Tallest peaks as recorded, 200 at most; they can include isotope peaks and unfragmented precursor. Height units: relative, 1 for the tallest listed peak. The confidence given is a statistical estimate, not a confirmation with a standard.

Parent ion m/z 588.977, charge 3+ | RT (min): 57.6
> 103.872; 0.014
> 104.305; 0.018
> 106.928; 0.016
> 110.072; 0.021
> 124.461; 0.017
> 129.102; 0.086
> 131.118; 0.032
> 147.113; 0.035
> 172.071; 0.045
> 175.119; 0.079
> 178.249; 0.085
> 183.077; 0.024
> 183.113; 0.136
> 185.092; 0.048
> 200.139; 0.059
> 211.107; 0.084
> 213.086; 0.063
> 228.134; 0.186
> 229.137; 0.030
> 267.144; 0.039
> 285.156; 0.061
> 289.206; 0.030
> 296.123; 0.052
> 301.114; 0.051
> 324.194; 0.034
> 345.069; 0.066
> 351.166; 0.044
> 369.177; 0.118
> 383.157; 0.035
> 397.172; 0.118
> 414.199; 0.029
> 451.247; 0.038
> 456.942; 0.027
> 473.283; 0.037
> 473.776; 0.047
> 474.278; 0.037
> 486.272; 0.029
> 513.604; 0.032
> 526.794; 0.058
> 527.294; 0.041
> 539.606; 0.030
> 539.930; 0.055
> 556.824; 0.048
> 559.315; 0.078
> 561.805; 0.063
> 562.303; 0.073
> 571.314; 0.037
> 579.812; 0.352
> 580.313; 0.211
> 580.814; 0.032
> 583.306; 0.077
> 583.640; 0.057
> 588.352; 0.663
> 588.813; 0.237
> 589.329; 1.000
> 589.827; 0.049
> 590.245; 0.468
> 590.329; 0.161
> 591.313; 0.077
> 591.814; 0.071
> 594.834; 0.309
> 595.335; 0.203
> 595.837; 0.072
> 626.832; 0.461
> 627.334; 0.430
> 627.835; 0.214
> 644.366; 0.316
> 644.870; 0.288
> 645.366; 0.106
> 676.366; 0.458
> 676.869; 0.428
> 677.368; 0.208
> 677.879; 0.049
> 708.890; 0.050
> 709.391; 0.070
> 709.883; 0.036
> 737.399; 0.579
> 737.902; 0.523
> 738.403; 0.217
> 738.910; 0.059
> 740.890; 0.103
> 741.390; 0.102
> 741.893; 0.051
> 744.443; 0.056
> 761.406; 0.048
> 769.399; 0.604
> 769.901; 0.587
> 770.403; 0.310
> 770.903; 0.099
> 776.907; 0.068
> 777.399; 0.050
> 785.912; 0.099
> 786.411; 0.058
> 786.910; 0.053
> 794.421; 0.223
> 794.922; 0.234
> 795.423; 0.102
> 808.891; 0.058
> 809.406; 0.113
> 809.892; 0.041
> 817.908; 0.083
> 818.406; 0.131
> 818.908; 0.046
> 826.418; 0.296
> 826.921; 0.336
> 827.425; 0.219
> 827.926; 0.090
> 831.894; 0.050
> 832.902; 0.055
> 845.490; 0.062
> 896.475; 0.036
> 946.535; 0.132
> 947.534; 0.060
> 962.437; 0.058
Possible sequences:
* LNGEVAERPQHLVM[Oxidation]R 0.99
Modified residues: oxidation on M14; Matched intensity: 63%; Cleavages seen: 9 of 14; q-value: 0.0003; Observed mass: 1763.909 Da
Fragment assignments: 769.399 (y13++), 769.901 (y13++ isotope), 737.399 (y13-CH4SO++), 737.902 (y13-CH4SO++ isotope), 626.832 (y10++), 676.366 (y11++), 627.334 (y10++ isotope), 676.869 (y11++ isotope), 826.921 (y14++ isotope), 644.366 (y11-CH4SO++), 770.403 (y13++ 2nd isotope), 594.834 (y10-CH4SO++), 826.418 (y14++), 644.870 (y11-CH4SO++ isotope), 794.922 (y14-CH4SO++ isotope), 794.421 (y14-CH4SO++), 827.425 (y14++ 2nd isotope), 738.403 (y13-CH4SO++ 2nd isotope), 627.835 (y10++ 2nd isotope), 677.368 (y11++ 2nd isotope), 595.335 (y10-CH4SO++ isotope), 228.134 (b2), 818.406 (y14-NH3++ isotope), 397.172 (b4-NH3), 645.366 (y11-CH4SO++ 2nd isotope), 740.890 (y12++), 741.390 (y12++ isotope), 795.423 (y14-CH4SO++ 2nd isotope), 770.903 (y13++ 3rd isotope), 827.926 (y14++ 3rd isotope), 211.107 (b2-NH3), 817.908 (y14-NH3++), 175.119 (y1), 559.315 (y9-CH4SO++), 583.306 (prec-NH3+++), 591.313 (y9++), 595.837 (y10-CH4SO++ 2nd isotope), 591.814 (y9++ isotope), 709.391 (y12-CH4SO++ isotope), 285.156 (b3), 200.139 (a2), 738.910 (y13-CH4SO++ 3rd isotope), 526.794 (y8++), 583.640 (prec-NH3+++ isotope), 301.114 (NGE internal), 741.893 (y12++ 2nd isotope), 708.890 (y12-CH4SO++), 818.908 (y14-NH3++ 2nd isotope), 527.294 (y8++ isotope), 267.144 (b3-H2O), 896.475 (y7), 229.137 (b2 isotope), 414.199 (b4), 110.072 (imm(H))

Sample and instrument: Experimental condition: organism: Saccharomyces cerevisiae. Digestion protease: trypsin. The peptide ions were fragmented by HCD.